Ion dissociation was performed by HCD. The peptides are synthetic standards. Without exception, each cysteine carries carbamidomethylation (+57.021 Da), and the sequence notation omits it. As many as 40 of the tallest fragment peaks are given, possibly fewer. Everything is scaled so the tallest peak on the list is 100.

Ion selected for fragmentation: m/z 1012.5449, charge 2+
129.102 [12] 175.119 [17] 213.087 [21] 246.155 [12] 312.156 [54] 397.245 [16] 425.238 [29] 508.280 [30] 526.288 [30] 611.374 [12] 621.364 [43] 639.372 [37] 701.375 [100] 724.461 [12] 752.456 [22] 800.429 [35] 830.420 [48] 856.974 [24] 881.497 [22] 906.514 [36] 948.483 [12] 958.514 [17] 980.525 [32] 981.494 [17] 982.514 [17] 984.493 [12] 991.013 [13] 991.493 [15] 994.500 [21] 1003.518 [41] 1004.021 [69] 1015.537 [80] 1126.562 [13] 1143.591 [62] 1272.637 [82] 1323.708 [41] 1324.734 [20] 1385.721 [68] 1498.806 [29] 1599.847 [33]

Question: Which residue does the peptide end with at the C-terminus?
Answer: Arginine [R].

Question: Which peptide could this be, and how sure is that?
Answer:
* PDVITLLEQGKEPCVVAR	firm, 99%

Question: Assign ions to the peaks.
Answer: y1 +R 175.119; y2 +A 246.155; y6 701.375; y7 +E 830.420; y8 +K 958.514; y9 +G 1015.537; y10 +Q 1143.591; y11 +E 1272.637; y12 +L 1385.721; y13 +L 1498.806; y14 +T 1599.847; y14(2+) 800.429; y15(2+) +I 856.974; y16(2+) +V 906.514; b2 +PD 213.087; b3 +V 312.156; b4 +I 425.238; b5 +T 526.288; b6 +L 639.372; b7 +L 752.456; b8 +E 881.497; b12 1323.708; y10-NH3 1126.562; b6-H2O 621.364; a4 397.245; a6 611.374; a7 724.461

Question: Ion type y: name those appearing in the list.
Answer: y1, y2, y6, y7, y8, y9, y10, y11, y12, y13, y14, y15 and y16.

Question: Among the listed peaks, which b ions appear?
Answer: b2, b3, b4, b5, b6, b7, b8 and b12.

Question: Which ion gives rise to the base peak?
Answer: The peak at m/z 701.375 is the ion y6, which here means the last 6 residues (PCVVAR), charge 1+.